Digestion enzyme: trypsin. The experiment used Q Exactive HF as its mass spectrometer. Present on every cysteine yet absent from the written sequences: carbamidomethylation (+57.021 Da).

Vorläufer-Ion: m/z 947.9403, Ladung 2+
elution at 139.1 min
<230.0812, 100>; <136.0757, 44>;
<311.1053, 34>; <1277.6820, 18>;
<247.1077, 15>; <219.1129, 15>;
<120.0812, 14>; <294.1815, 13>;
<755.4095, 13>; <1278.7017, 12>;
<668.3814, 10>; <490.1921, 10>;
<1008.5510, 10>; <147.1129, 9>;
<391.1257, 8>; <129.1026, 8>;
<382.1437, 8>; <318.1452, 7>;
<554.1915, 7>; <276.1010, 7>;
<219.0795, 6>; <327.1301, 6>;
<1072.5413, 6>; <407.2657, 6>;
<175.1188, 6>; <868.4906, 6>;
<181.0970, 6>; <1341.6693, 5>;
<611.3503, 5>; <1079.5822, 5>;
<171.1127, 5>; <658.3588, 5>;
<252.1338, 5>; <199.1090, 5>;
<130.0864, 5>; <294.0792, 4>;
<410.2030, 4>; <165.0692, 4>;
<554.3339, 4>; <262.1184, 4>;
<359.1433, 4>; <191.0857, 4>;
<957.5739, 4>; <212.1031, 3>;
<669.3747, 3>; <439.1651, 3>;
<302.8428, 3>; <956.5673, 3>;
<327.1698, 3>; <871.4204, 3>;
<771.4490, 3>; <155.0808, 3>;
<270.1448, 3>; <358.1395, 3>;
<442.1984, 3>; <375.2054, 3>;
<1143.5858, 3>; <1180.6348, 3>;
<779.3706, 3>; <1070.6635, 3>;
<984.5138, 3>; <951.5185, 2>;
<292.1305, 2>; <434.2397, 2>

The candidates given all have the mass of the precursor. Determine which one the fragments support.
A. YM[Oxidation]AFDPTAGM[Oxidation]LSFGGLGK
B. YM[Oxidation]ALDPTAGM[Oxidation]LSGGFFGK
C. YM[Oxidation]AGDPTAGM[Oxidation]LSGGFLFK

Answer: C, YM[Oxidation]AGDPTAGM[Oxidation]LSGGFLFK.

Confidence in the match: confident, 99%
Peak annotations: 120.0812 = imm. F | 129.1026 = y1-H2O | 130.0864 = y1-NH3 | 136.0757 = imm. Y | 147.1129 = y1 | 247.1077 = b2-CH4SO | 252.1338 = int. PTA-H2O | 262.1184 = int. GGF | 270.1448 = int. PTA | 276.1010 = int. M[Oxidation]AG | 294.1815 = y2 | 311.1053 = b2 | 318.1452 = b3-CH4SO | 375.2054 = int. GGFL | 382.1437 = b3 | 391.1257 = int. M[Oxidation]AGD | 407.2657 = y3 | 439.1651 = b4 | 490.1921 = b5-CH4SO | 554.1915 = b5 | 554.3339 = y4 | 611.3503 = y5 | 668.3814 = y6 | 755.4095 = y7 | 868.4906 = y8 | 1008.5510 = y10-CH4SO | 1072.5413 = y10 | 1079.5822 = y11-CH4SO | 1143.5858 = y11 | 1180.6348 = y12-CH4SO | 1277.6820 = y13-CH4SO